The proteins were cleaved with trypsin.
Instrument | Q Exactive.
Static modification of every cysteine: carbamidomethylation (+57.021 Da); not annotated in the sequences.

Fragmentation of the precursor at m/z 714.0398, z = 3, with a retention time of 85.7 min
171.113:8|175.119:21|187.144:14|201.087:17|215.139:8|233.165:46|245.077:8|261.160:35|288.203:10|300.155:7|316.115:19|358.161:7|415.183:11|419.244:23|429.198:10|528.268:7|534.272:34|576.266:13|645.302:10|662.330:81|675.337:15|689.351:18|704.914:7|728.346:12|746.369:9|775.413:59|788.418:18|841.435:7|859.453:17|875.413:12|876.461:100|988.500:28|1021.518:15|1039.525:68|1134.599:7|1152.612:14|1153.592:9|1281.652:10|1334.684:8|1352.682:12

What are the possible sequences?
IFIDEAVAELYTIQDMLR
Assignment confidence: 0.99
Could also be: none found

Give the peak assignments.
[(171.113, "int(AV)"), (175.119, "y1"), (187.144, "int(TI-CO)"), (201.087, "int(EA)"), (215.139, "int(TI)"), (233.165, "a2"), (245.077, "int(DE)"), (261.160, "b2"), (288.203, "y2"), (300.155, "int(EAV)"), (316.115, "int(DEA)"), (358.161, "int(IDE)"), (415.183, "int(DEAV)"), (419.244, "y3"), (429.198, "int(IDEA)"), (534.272, "y4"), (645.302, "y5-NH3"), (662.330, "y5"), (689.351, "b6"), (775.413, "y6"), (788.418, "b7"), (859.453, "b8"), (876.461, "y7"), (988.500, "b9"), (1021.518, "y8-H2O"), (1039.525, "y8"), (1134.599, "y9-H2O"), (1152.612, "y9"), (1281.652, "y10"), (1334.684, "y11-H2O"), (1352.682, "y11")]

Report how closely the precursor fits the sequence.
Theoretical m/z 714.0380; mass error +2.5 ppm.